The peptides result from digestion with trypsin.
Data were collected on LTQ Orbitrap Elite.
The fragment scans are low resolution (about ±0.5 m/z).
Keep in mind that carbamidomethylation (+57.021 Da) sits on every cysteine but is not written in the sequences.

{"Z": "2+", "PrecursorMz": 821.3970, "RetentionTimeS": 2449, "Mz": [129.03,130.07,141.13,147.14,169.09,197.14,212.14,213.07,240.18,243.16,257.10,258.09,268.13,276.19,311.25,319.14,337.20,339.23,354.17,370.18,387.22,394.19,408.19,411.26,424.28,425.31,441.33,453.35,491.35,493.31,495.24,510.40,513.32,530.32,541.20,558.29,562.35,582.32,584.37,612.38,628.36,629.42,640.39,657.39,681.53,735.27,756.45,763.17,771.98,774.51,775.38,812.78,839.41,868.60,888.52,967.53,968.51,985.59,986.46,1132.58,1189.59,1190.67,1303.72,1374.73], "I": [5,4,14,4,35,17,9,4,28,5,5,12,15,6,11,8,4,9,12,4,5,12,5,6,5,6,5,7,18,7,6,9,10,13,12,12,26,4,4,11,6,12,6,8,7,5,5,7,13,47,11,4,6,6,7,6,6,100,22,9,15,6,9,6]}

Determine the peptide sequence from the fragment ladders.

Converting the precursor at m/z 821.3970 (2+) to neutral mass gives 1640.779 Da.

y series read C-terminus first; origin at water plus a proton (19.018):
y1 147.14: +128.12 = K/Q
y2 276.19: +129.05 = E
y4 491.35: +215.16 = a mass that would fit K/Q + S, or N + T
y5 562.35: +71.00 = A
y7 774.51: +212.16 = a mass that would fit D + P, or L/I + V
y8 888.52: +114.01 = N
y9 985.59: +97.07 = P
y10 1132.58: +146.99 = F
y11 1189.59: +57.01 = G
y12 1303.72: +114.13 = N
y13 1374.73: +71.01 = A
From the last y ion up to MH+: 267.06 = residues not identified by this step

Reading the b ions from the N-terminus, with a proton (1.007) as the start:
b2 197.14: +196.13 = a mass that would fit P + V
b3 268.13: +70.99 = A
b4 339.23: +71.10 = A
b5 453.35: +114.12 = N
b6 510.40: +57.05 = G
b7 657.39: +146.99 = F
b9 868.60: +211.21 = a mass that would fit N + P

Result: [196.13]AANGFPN[212.16]A[215.16]E(K/Q), incomplete where a mass is shown.

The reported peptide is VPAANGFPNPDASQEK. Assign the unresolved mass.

Gap 196.13 -> VP (196.121)
Gap 212.16 -> PD (212.080)
Gap 215.16 -> SQ (215.091)
Whole peptide: calculated 1640.779 Da, measured 1640.779.

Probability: 99%
Identified fragments:
  147.14 y1 +K
  276.19 y2 +E
  491.35 y4 +SQ
  562.35 y5 +A
  774.51 y7 +PD
  888.52 y8 +N
  985.59 y9 +P
  1132.58 y10 +F
  1189.59 y11 +G
  1303.72 y12 +N
  1374.73 y13 +A
  771.98 y15^2 +PA
  197.14 b2 +VP
  268.13 b3 +A
  339.23 b4 +A
  453.35 b5 +N
  510.40 b6 +G
  657.39 b7 +F
  868.60 b9 +PN
  129.03 y1-H2O
  258.09 y2-H2O
  387.22 y3-NH3
  756.45 y7-H2O
  967.53 y9-H2O
  968.51 y9-NH3
  640.39 b7-NH3
  169.09 a2
  240.18 a3
  311.25 a4
  425.31 a5
  629.42 a7
  775.38 y7+i
  986.46 y9+i
  1190.67 y11+i